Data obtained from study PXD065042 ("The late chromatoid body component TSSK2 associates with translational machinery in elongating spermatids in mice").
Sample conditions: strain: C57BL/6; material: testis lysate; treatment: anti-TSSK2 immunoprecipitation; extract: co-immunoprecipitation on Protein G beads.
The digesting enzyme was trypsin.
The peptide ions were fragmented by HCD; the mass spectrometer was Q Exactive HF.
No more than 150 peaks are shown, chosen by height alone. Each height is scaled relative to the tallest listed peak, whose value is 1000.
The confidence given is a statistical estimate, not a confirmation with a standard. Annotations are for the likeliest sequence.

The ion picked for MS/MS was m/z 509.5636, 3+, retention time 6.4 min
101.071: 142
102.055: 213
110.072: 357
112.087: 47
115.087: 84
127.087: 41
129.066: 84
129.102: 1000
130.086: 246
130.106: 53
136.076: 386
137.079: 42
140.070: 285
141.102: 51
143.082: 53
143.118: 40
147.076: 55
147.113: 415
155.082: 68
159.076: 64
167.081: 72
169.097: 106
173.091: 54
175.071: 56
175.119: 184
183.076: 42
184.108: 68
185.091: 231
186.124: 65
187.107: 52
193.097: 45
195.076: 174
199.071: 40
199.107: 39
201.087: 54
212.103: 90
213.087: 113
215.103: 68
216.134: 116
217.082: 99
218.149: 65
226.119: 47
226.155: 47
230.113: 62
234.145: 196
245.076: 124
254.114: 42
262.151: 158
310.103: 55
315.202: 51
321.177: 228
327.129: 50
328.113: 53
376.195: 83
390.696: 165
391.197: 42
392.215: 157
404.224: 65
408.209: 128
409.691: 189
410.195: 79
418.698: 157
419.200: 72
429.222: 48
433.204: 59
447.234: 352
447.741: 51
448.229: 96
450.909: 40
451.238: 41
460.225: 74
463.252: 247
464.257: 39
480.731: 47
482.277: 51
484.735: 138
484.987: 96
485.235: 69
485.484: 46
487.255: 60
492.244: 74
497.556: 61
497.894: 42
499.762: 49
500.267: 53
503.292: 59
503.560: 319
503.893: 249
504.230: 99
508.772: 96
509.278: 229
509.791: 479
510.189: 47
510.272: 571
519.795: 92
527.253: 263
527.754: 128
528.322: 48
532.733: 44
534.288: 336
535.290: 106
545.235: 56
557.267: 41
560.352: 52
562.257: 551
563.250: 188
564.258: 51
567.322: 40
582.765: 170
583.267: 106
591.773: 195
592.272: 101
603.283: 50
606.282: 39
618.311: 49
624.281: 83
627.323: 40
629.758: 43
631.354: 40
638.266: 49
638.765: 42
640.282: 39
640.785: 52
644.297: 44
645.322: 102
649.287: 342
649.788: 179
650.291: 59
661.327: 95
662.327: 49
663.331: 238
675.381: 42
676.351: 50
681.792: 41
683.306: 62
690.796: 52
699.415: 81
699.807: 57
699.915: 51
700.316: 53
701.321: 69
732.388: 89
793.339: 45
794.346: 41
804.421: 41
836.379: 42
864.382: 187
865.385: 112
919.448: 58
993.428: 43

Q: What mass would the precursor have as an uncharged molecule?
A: 1525.669 Da, found by subtracting 1.00728 from the m/z and multiplying the difference by 3.

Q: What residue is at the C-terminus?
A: K = lysine.

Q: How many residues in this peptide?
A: It has 13 residues.

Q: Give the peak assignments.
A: 147.11 is y1 | 234.15 is y2 | 321.18 is y3 | 408.21 is y4 | 624.28 is y6 | 390.70 is y7++ | 447.23 is y8++ | 527.25 is y9++ | 591.77 is y10++ | 649.29 is y11++ | 699.81 is y12++ | 230.11 is b2 | 690.80 is b12++ | 129.10 is y1-H2O | 130.09 is y1-NH3 | 216.13 is y2-H2O | 582.77 is y10-H2O++ | 640.28 is y11-H2O++ | 212.10 is b2-H2O | 213.09 is b2-NH3 | 327.13 is b3-H2O | 328.11 is b3-NH3 | 638.27 is b11-H2O++ | 101.07 is a1 | 503.56 is p-H2O+++ | 102.06 is imm E | 112.09 is imm R-NH3 | 130.11 is y1-H2O M+1 | 391.20 is y7++ M+1 | 503.89 is p-H2O+++ M+1 | 504.23 is p-H2O+++ M+2 | 527.75 is y9++ M+1 | 583.27 is y10-H2O++ M+1 | 592.27 is y10++ M+1 | 638.77 is b11-H2O++ M+1 | 640.79 is y11-H2O++ M+1 | 649.79 is y11++ M+1 | 650.29 is y11++ M+2

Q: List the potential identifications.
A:
#1 QTDEC[Carbamidomethyl]IRSESSSK	firm
Another precursor seems to contribute: EKRDDGYEAAASSK (3+, m/z 509.57): 392.22 is y4 | 463.25 is y5 | 534.29 is y6 | 644.30 is b5 | 663.33 is y7 | 701.32 is b6 | 864.38 is b7 | 993.43 is b8